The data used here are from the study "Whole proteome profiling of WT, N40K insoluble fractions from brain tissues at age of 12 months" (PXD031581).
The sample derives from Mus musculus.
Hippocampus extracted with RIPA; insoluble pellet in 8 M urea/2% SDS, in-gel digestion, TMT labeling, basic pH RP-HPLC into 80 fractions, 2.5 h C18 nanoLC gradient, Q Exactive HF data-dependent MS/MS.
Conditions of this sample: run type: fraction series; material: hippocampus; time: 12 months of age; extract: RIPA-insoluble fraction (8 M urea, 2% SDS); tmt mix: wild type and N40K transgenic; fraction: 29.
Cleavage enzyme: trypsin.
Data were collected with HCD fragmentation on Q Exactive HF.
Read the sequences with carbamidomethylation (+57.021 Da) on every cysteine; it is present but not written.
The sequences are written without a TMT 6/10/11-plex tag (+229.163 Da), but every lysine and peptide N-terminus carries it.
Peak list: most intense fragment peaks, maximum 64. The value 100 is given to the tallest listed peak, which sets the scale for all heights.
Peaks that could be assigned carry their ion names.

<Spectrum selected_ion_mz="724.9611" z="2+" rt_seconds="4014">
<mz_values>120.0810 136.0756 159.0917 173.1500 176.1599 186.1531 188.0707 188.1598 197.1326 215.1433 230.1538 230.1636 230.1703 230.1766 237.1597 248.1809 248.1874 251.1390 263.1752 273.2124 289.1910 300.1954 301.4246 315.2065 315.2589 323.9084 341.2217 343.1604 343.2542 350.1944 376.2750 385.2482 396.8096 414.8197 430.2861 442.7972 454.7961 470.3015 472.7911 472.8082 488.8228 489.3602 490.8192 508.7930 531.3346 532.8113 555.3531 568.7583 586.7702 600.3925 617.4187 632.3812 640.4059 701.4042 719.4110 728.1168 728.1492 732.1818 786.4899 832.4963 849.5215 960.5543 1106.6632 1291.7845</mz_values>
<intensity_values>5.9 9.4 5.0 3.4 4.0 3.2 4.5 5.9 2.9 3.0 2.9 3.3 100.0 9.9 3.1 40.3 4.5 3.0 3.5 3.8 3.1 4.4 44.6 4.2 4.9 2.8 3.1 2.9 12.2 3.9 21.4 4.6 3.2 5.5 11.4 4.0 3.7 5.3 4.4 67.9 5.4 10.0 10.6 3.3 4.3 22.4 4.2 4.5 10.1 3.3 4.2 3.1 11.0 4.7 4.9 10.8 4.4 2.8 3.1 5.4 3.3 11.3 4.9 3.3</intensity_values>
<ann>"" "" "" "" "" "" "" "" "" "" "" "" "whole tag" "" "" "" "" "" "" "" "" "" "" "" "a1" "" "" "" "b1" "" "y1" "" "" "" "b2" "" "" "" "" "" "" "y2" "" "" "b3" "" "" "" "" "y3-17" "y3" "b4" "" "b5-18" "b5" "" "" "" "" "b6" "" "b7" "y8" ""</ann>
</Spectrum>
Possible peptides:
* LSTTSLQLK (confidence 99%)
PTMs: only the fixed ones | Molecular formula: C59[13C]8H119N13[15N]2O19 | Calculated mass: 1447.9016 Da | Precursor mass error: +4.2 ppm | Matched intensity: 35% | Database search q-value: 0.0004 | Protein: DNA-directed RNA polymerase I subunit RPA43 (Polr1f, Q78WZ7) | Location: 198-206